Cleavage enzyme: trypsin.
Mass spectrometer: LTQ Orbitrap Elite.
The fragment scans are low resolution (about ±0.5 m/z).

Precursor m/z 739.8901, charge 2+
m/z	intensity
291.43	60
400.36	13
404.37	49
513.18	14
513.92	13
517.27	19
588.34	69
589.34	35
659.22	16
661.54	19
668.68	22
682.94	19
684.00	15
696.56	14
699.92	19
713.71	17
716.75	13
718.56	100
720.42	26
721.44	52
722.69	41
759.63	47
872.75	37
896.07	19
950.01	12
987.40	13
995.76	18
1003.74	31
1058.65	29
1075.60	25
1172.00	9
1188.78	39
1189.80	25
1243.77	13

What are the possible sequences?
  MSADAMLK[+43.0058]ALLGSK (confidence 0.90)

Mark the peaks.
{"588.34": "y6", "291.43": "y3", "404.37": "y4", "759.63": "y7", "1188.78": "b11", "872.75": "y8", "589.34": "y6 M+1", "1003.74": "y9", "1058.65": "b10-NH3", "720.42": "b7", "1189.80": "y11", "1075.60": "b10", "1243.77": "y12-NH3"}

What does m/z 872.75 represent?
m/z 872.75 is y8: the last 8 residues (LKALLGSK), charge 1+.

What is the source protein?
Troponin I, fast skeletal muscle (Tnni2, P13412), residues 117 to 130.